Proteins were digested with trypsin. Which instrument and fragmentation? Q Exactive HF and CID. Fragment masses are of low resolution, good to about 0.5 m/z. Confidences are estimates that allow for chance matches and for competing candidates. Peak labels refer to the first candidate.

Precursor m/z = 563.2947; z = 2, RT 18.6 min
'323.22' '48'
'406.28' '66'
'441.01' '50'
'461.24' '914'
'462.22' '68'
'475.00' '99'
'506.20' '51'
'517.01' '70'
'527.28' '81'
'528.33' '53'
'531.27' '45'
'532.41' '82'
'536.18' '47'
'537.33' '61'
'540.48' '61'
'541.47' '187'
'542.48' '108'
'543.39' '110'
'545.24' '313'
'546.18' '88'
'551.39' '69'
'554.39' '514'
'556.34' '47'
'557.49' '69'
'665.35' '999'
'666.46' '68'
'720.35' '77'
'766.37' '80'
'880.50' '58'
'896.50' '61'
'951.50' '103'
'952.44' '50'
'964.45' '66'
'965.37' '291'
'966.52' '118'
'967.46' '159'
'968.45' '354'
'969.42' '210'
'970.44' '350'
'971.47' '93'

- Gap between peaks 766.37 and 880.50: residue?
  Observed 114.13, residue mass 114.04, matched to asparagine (N).

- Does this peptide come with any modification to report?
  Yes. The peptide carries the following: a TMTpro tag on the N-terminus.

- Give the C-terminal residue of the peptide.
  Arginine (R)

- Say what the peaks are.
    461.24 y4
  720.35 y7
  406.28 b1
  665.35 b4
  766.37 b5
  880.50 b6
  951.50 b7
  532.41 b3-H2O
  554.39 p-H2O^2+
  462.22 y4 13C
  666.46 b4 13C
  952.44 b7 13C

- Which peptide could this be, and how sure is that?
  - [+304.2071]-TSGDTNAR | 0.98

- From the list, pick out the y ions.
  y4 and y7.

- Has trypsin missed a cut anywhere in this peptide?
  No missed cleavages.

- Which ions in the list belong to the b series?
  b1, b4, b5, b6 and b7.

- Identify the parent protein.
  Nuclear pore complex protein Nup93 (NUP93, Q8N1F7), residues 803 to 810.